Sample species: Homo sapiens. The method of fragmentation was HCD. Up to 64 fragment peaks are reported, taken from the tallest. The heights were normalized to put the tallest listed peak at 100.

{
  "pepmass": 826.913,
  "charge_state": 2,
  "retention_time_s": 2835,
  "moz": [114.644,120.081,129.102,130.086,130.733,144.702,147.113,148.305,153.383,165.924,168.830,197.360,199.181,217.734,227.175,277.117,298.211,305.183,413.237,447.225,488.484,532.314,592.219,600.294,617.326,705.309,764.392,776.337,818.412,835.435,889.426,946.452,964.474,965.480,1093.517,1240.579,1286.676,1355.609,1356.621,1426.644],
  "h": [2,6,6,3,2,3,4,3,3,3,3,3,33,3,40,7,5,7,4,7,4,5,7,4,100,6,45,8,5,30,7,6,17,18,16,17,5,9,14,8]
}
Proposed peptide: ILADFEEAFPSQGTK (99%)
Modifications: none; Elemental formula: C75H113N17O25; Bonds covered: 10 of 14; Protein's organism: Homo sapiens; Precursor neutral mass: 1651.811 Da; Order taken from the database: P10-Q12, G13-T14
Interpreted peaks: [(120.08, "immonium F"), (129.10, "y1-18"), (130.09, "y1-17"), (147.11, "y1"), (199.18, "a2"), (227.18, "b2"), (277.12, "int. FE"), (298.21, "b3"), (305.18, "y3"), (413.24, "b4"), (447.23, "int. LADF"), (600.29, "y6-17"), (617.33, "y6"), (705.31, "y13-17^2"), (764.39, "y7"), (835.44, "y8"), (889.43, "b8"), (946.45, "y9-18"), (964.47, "y9"), (965.48, "y9 isotope"), (1093.52, "y10"), (1240.58, "y11"), (1355.61, "y12"), (1356.62, "y12 isotope"), (1426.64, "y13")]